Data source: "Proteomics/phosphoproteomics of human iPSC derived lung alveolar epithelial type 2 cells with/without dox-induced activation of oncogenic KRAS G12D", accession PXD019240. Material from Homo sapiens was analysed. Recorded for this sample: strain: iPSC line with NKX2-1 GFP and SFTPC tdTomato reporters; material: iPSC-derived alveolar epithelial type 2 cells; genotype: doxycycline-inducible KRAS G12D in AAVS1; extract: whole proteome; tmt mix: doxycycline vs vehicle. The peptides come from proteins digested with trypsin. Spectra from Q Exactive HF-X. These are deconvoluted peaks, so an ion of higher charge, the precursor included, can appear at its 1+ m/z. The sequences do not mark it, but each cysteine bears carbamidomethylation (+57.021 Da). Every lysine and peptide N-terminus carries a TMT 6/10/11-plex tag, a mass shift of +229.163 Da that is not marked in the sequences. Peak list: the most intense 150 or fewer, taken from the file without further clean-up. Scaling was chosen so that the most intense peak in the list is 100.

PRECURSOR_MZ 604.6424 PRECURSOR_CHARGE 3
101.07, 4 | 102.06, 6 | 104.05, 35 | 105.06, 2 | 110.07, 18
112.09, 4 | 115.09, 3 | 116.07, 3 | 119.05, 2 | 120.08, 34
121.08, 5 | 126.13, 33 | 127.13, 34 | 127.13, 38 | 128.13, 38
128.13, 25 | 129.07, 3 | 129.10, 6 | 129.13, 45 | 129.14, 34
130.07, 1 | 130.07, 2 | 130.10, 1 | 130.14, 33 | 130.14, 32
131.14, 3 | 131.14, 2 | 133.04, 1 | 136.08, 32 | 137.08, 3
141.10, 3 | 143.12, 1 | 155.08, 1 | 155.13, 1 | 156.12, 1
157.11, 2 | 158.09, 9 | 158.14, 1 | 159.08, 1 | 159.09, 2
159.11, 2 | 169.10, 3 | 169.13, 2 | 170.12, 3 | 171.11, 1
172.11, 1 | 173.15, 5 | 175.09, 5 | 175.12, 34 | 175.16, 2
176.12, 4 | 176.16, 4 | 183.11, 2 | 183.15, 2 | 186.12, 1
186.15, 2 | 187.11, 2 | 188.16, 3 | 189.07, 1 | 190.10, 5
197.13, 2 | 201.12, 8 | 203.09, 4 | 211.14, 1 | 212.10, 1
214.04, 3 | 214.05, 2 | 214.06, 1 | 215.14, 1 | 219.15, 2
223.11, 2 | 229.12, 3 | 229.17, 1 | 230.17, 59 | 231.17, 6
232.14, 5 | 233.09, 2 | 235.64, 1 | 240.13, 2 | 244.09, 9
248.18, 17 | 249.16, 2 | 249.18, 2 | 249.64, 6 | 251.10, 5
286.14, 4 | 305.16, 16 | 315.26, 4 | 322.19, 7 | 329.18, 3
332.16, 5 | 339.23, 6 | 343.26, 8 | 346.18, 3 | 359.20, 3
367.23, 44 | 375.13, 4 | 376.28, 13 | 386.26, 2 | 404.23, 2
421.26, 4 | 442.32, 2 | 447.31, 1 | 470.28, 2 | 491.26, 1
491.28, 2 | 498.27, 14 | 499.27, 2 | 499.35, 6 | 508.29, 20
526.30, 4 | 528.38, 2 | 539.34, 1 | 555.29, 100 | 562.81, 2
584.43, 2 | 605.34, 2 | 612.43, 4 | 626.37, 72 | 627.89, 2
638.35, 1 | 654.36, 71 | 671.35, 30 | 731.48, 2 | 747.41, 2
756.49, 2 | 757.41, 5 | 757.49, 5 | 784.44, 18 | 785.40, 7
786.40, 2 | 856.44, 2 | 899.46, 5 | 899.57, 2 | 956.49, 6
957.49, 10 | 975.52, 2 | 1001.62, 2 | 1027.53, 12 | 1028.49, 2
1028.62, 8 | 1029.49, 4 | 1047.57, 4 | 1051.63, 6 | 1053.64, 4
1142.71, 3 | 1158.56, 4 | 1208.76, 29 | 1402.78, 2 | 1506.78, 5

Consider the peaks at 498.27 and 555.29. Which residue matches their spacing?
The gap comes to 57.02. The residue that fits is glycine (G), residue mass 57.02.

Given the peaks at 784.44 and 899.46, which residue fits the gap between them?
The match is aspartate (D): gap 115.02, residue mass 115.03.

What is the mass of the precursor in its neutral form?
Mass (neutral) 1810.905 Da, computed as (m/z − 1.00728) × 3.

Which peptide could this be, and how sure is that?
HMGVMAGDIYSVFR [very strong]

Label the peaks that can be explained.
mz,ion
555.29,b3
626.37,a4
654.36,b4
230.17,whole tag
129.13,tag reporter
367.23,b1
128.13,tag reporter
127.13,tag reporter
104.05,Imm-M
120.08,Imm-F
127.13,tag reporter
129.14,tag reporter
175.12,y1
130.14,tag reporter
126.13,tag reporter
136.08,Imm-Y
130.14,tag reporter
671.35,y5
128.13,tag reporter
508.29,y4
784.44,y6
110.07,Imm-H
305.16,y2-NH3
498.27,b2
1027.53,y9
244.09,int AGD
158.09,y1-NH3
201.12,int DI-CO
785.40,b5
322.19,y2
249.64,b2 2+
231.17,whole tag 13C
339.23,a1
956.49,y8
175.09,int MA-CO
899.46,y7
757.41,a5
251.10,int YS
121.08,Imm-F 13C
1158.56,y10
421.26,y3
101.07,int AG-CO
203.09,int MA
286.14,int GDI
112.09,Imm-R-NH3
375.13,int MAGD
176.12,y1 13C
129.07,int AG
131.14,tag reporter
169.10,int SV-H2O
229.12,int DI
137.08,Imm-Y 13C
1028.49,b8
187.11,int SV
499.27,b2 13C
856.44,b6
131.14,tag reporter
159.11,int SV-CO
105.06,Imm-M 13C
404.23,y3-NH3
233.09,int YS-H2O
786.40,b5 13C
223.11,int YS-CO
470.28,a2
157.11,y1-H2O
189.07,int MG
491.26,y4-NH3